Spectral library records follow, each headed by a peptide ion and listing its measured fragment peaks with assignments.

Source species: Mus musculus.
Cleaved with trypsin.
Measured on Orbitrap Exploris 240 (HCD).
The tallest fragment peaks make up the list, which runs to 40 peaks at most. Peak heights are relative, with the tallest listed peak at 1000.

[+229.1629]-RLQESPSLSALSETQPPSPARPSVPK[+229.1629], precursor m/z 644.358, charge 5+
110.070 [54]
136.074 [63]
175.116 [44]
217.079 [45] [internal-ES]
230.110 [56] [internal-TQ]
230.166 [109] [intact tag]
248.176 [194]
300.114 [49]
376.270 [65] [y1]
454.601 [114] [y11(3+)]
473.321 [117] [y2]
514.282 [116] [b7(2+)]
516.254 [156]
540.832 [96] [y8(2+)]
556.826 [59]
570.824 [147] [b8(2+)]
584.347 [97] [y9(2+)]
605.333 [279] [b9-18(2+)]
614.339 [421] [b9(2+)]
632.872 [420] [y10(2+)]
635.859 [73]
640.851 [205] [b10-18(2+)]
649.857 [520] [b10(2+)]
664.354 [43]
672.885 [64] [y11-17(2+)]
681.397 [1000] [y11(2+)]
706.397 [188] [b11(2+)]
735.934 [82]
736.913 [80] [y12-17(2+)]
740.907 [141] [b12-18(2+)]
749.911 [94] [b12(2+)]
756.472 [70] [y5]
785.457 [42]
805.426 [44] [b13-18(2+)]
814.431 [61] [b13(2+)]
855.950 [51] [b14-18(2+)]
1203.664 [50]
1204.665 [83]
1207.672 [51]
1298.702 [52] [b10]
Confidence: 0.99

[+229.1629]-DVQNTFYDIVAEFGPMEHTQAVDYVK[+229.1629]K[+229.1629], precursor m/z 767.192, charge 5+
110.070 [204] [imm. H]
120.079 [1000] [imm. F]
136.074 [417] [imm. Y]
201.120 [128]
230.166 [210] [intact tag]
279.093 [123] [internal-YD]
376.270 [166] [y1]
385.200 [300]
394.205 [282]
426.159 [147] [internal-FYD]
444.258 [182] [b2]
458.733 [128]
498.329 [516] [y4(2+)]
549.650 [131] [y10(3+)]
572.315 [508] [b3]
598.269 [143]
605.374 [187] [y6(2+)]
640.892 [268] [y7(2+)]
663.024 [122]
668.694 [222] [y13(3+)]
669.028 [346] [y13(3+) M+1]
682.030 [153]
686.355 [446] [b4]
687.700 [346] [y14(3+)]
704.920 [233] [y8(2+)]
733.521 [129] [y2]
736.722 [205] [y15(3+)]
755.443 [537] [y9(2+)]
769.391 [365] [b5-18]
774.065 [165]
787.401 [846] [b5]
803.414 [184] [y17(3+)]
823.971 [355] [y10(2+)]
888.494 [148] [y11(2+)]
934.467 [425] [b6]
995.647 [142] [y4]
1003.037 [118]
1031.546 [205]
1110.673 [150] [y5]
1212.552 [805] [b8]
Confidence: 0.99